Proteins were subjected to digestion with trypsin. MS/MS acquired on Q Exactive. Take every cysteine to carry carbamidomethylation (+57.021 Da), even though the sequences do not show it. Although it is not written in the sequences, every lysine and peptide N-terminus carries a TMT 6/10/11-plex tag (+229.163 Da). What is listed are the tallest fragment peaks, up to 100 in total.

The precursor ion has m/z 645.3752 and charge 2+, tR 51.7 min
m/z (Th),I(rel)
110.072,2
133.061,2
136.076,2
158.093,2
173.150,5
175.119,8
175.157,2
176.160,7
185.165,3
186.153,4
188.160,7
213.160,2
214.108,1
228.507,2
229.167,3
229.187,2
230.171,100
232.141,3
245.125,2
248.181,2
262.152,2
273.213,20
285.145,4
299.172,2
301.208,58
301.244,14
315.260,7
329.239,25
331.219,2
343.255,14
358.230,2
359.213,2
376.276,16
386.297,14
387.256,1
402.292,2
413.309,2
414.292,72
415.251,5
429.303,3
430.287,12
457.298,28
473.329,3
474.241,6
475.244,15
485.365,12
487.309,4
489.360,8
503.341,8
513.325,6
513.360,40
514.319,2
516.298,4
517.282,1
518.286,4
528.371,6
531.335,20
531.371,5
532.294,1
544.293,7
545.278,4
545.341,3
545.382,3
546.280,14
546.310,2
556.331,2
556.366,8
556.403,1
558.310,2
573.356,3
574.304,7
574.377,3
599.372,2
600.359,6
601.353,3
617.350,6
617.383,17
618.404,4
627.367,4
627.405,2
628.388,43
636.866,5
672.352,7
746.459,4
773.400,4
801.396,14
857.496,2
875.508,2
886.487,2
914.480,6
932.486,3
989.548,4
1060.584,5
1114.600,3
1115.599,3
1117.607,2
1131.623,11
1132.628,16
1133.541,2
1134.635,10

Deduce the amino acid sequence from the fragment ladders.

The neutral mass is 1288.736 Da for the 2+ precursor at m/z 645.3752.

y ions in order from the C-terminus, measured from water plus a proton (19.018):
y1 376.276: +357.258 = K(+229.16)
y2 489.360: +113.084 = L/I
y3 618.404: +129.044 = E
y4 746.459: +128.055 = Q
y5 875.508: +129.049 = E
y6 989.548: +114.040 = N
MH+ minus the last y ion: 300.20 = A with the terminal +229.16

The b ions, taken from the N-terminus, build up from a proton (1.007):
b1 301.208: +300.201 = A with the terminal +229.16
b2 415.251: +114.043 = N
b3 544.293: +129.042 = E
b4 672.352: +128.059 = Q
b5 801.396: +129.044 = E
b6 914.480: +113.084 = L/I
MH+ less water exceeds the last b ion by 357.25, corresponding to K(+229.16)

Calculated mass 1288.739 Da; matched peptide ANEQELK. These steps cannot tell L from I.

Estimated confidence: 99%
Assigned peaks: {"376.276": "y(1)", "489.360": "y(2)", "618.404": "y(3)", "746.459": "y(4)", "875.508": "y(5)", "989.548": "y(6)", "301.208": "b(1)", "415.251": "b(2)", "544.293": "b(3)", "672.352": "b(4)", "801.396": "b(5)", "914.480": "b(6)", "857.496": "y(5)-H2O", "273.213": "a(1)", "387.256": "a(2)", "516.298": "a(3)", "773.400": "a(5)", "886.487": "a(6)", "636.866": "precursor-NH3²⁺", "230.171": "intact tag"}